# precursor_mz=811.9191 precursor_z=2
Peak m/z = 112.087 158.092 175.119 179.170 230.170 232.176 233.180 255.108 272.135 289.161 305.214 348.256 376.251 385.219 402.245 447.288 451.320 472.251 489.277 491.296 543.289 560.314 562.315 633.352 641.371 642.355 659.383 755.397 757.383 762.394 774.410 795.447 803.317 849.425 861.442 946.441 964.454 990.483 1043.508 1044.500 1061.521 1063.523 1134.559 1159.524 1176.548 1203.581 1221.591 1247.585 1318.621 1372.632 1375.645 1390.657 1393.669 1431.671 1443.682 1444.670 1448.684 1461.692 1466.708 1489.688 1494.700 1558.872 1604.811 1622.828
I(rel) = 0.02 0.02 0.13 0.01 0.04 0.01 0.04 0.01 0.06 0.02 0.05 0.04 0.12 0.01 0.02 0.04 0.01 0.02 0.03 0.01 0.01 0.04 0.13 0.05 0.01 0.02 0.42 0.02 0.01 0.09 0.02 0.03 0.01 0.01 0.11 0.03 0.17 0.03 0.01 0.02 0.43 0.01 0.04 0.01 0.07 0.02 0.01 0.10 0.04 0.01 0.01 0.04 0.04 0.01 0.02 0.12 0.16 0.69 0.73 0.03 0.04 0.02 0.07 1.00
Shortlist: {"(tmtpro)-AADAESDVASLNR": 0.99}
Formula: C60[13C]7H112N18[15N]2O26
Explained intensity: 61%
Backbone bonds with an ion: 12 of 12
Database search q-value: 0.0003
Protein: Tropomyosin alpha-1 chain (TPM1, A0A9F5IGP4)
Protein positions: 89-101
Stretches of unproven order: none
Peak annotations: 112.087: imm. R-NH3, 158.092: y1-NH3, 175.119: y1, 272.135: y2-NH3, 289.161: y2, 305.214: intact tag, 348.256: a1, 376.251: b1, 385.219: y3-NH3, 402.245: y3, 447.288: b2, 472.251: y4-NH3, 489.277: y4, 543.289: y5-NH3, 560.314: y5, 562.315: b3, 633.352: b4, 641.371: y6-H2O, 642.355: y6-NH3, 659.383: y6, 757.383: y7-NH3, 762.394: b5, 774.410: y7, 849.425: b6, 861.442: y8, 946.441: b7-H2O, 964.454: b7, 990.483: y9, 1043.508: y10-H2O, 1044.500: y10-NH3, 1061.521: y10, 1063.523: b8, 1134.559: b9, 1159.524: y11-NH3, 1176.548: y11, 1203.581: b10-H2O, 1221.591: b10, 1247.585: y12, 1622.828: precursor

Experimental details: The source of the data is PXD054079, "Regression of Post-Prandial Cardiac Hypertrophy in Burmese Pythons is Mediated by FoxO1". Species: Python bivittatus. Recorded for this sample: material: heart ventricle tissue; mixed: pooled feeding timepoints (TMT multiplex). Proteolysis was carried out with trypsin. Source instrument: Q Exactive HF-X. Processing: isotope clusters collapsed and converted to charge 1; other peaks left as measured.